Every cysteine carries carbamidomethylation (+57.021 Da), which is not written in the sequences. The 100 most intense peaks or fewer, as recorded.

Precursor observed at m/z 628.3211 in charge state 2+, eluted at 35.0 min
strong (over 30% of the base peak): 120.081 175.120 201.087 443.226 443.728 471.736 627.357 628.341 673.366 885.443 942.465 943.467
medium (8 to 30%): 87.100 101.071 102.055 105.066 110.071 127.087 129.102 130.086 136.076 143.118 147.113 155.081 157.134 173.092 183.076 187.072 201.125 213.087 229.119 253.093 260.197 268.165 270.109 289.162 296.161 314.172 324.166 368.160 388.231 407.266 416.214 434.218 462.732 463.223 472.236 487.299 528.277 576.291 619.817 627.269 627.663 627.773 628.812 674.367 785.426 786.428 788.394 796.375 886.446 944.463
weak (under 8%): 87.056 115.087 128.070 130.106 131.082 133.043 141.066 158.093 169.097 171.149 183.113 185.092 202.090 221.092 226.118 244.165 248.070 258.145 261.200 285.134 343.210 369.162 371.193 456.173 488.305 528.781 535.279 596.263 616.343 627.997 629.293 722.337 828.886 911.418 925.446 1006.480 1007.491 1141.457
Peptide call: EAIGPDGEVVNR
Confidence: almost certain
Modifications: none | Formula: C52H86N16O20 | Mass error: +5.7 ppm | Bond coverage: 10 of 11 | Source protein: Caskin-1 (Caskin1, Q6P9K8) | Order not fixed by the main ion series: E1-A2
Labelled peaks: 87.06 imm N; 102.06 a1; 127.09 internal GP-CO; 155.08 internal GP; 158.09 y1-NH3; 173.09 a2; 175.12 y1; 183.08 b2-H2O; 185.09 internal PD-CO; 187.07 internal GE; 201.09 b2; 201.13 internal EV-CO; 202.09 b2 isotope; 213.09 internal PD; 229.12 internal EV; 268.17 internal IGP; 270.11 internal GPD; 289.16 y2; 296.16 b3-H2O; 314.17 b3; 371.19 b4; 388.23 y3; 434.22 y8-H2O²⁺; 443.23 y8²⁺; 443.73 y8²⁺ isotope; 462.73 y9-H2O²⁺; 463.22 y9-NH3²⁺; 471.74 y9²⁺; 472.24 y9²⁺ isotope; 487.30 y4; 488.31 y4 isotope; 528.28 y10²⁺; 528.78 y10²⁺ isotope; 616.34 y5; 673.37 y6; 674.37 y6 isotope; 788.39 y7; 885.44 y8; 886.45 y8 isotope; 925.45 y9-NH3; 942.47 y9; 943.47 y9 isotope; 944.46 y9 2nd isotope

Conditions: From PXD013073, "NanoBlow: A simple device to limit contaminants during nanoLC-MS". The sample was prepared from Mus musculus. Whole mouse brain lysed in SDC, reduced/alkylated, trypsin digested, HLB-SPE cleanup; Easy-nLC 1000 with 7 cm C18-AQ column, 12 or 120 min gradients, Q Exactive positive mode, top-15 DDA HCD. Sample conditions: material: brain tryptic digest; dose: 100 ng peptide injected. The enzyme used for digestion was trypsin. The mass spectrometer used was Q Exactive, with HCD as the fragmentation method.